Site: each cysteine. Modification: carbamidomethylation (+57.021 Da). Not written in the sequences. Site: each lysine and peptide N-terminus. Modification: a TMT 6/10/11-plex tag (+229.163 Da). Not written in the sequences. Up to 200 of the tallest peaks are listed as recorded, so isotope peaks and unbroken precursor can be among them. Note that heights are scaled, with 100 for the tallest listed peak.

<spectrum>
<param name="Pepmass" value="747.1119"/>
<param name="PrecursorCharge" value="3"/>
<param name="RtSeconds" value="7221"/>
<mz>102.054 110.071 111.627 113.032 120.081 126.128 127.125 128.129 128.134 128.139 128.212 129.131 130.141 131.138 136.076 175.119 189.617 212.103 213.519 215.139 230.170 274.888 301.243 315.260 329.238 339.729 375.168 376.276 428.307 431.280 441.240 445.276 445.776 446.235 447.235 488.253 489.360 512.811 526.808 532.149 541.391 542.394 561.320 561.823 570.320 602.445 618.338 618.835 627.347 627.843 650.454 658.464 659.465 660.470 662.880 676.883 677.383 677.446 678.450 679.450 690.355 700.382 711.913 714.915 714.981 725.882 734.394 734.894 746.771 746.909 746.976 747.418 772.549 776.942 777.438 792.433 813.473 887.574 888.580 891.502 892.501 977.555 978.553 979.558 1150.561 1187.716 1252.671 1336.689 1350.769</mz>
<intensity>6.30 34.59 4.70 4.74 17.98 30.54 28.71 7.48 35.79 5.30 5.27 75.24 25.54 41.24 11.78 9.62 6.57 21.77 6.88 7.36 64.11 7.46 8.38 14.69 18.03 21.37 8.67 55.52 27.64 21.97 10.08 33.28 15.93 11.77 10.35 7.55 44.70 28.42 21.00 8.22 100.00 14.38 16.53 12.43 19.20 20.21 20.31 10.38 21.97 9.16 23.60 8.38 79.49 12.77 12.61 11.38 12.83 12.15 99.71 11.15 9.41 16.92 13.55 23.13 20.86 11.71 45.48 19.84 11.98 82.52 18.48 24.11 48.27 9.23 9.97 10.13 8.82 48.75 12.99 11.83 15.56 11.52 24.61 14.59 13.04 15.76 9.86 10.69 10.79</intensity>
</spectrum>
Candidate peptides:
1. VVLHPNYSNVDIGLIK: 0.99
PTMs: only the fixed ones | Calculated monoisotopic mass: 2238.3142 Da | Bond coverage: 14 of 15 | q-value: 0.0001 | Stretches of unproven order: P5-N6
Labelled peaks: imm. H = 110.07 | tag reporter = 126.13 | tag reporter = 127.13 | tag reporter = 128.13 | tag reporter = 128.13 | tag reporter = 128.14 | tag reporter = 129.13 | tag reporter = 130.14 | tag reporter = 131.14 | imm. Y = 136.08 | int PN = 212.10 | intact tag = 230.17 | a1 = 301.24 | b1 = 329.24 | b4^2+ = 339.73 | int PNY = 375.17 | y1 = 376.28 | b2 = 428.31 | b6^2+ = 445.28 | b6^2+ M+1 = 445.78 | y2 = 489.36 | b7^2+ = 526.81 | b3 = 541.39 | b3 M+1 = 542.39 | b8-H2O^2+ = 561.32 | b8-H2O^2+ M+1 = 561.82 | b8^2+ = 570.32 | y3 = 602.45 | b9-H2O^2+ = 618.34 | b9-H2O^2+ M+1 = 618.84 | b9^2+ = 627.35 | b9^2+ M+1 = 627.84 | a4 = 650.45 | y4 = 659.47 | y4 M+1 = 660.47 | b10^2+ = 676.88 | b10^2+ M+1 = 677.38 | b4 = 678.45 | b4 M+1 = 679.45 | b11-NH3^2+ = 725.88 | b11^2+ = 734.39 | b11^2+ M+1 = 734.89 | y5 = 772.55 | y6 = 887.57 | y6 M+1 = 888.58 | y9 = 1187.72

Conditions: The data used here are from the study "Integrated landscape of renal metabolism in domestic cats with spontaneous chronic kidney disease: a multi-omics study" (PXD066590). The biological source of the sample is Felis catus. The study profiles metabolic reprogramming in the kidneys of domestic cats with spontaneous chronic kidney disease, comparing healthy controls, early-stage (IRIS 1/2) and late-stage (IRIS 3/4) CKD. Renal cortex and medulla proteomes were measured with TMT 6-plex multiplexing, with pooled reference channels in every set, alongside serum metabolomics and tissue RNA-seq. Proteins were cut into peptides with trypsin. Source instrument: Orbitrap Fusion Lumos.